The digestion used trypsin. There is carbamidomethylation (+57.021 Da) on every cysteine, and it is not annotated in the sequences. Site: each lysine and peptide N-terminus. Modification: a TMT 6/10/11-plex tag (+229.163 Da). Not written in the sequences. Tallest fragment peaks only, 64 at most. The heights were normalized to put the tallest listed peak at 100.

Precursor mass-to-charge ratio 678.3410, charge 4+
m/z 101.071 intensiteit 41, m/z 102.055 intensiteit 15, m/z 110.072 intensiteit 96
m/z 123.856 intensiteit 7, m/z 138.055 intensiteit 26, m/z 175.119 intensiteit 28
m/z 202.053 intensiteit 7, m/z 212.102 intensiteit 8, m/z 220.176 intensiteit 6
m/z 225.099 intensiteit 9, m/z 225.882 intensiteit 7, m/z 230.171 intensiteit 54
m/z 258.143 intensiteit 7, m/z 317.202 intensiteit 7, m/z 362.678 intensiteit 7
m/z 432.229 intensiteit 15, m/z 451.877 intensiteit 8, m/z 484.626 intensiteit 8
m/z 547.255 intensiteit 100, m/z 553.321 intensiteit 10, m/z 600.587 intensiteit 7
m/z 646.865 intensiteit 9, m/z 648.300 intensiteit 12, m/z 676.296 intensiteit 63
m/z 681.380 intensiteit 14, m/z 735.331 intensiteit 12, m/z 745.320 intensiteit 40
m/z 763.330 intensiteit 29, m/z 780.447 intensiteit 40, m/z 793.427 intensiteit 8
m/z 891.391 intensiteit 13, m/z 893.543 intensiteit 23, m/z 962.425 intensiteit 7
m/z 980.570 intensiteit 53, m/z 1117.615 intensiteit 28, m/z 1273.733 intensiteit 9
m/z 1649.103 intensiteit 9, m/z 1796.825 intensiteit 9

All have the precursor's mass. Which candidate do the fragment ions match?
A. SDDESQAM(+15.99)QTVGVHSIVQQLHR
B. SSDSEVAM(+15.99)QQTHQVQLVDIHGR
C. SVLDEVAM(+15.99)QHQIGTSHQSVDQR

A

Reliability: high
Annotated peaks: 101.071 is Q immonium; 102.055 is E immonium; 110.072 is H immonium; 175.119 is y1; 225.099 is int. HS; 230.171 is whole tag; 258.143 is int. TVG; 317.202 is b1; 432.229 is b2; 547.255 is b3; 553.321 is y4; 648.300 is a4; 676.296 is b4; 681.380 is y5; 745.320 is b5-H2O; 763.330 is b5; 780.447 is y6; 891.391 is b6; 893.543 is y7; 962.425 is b7; 980.570 is y8; 1117.615 is y9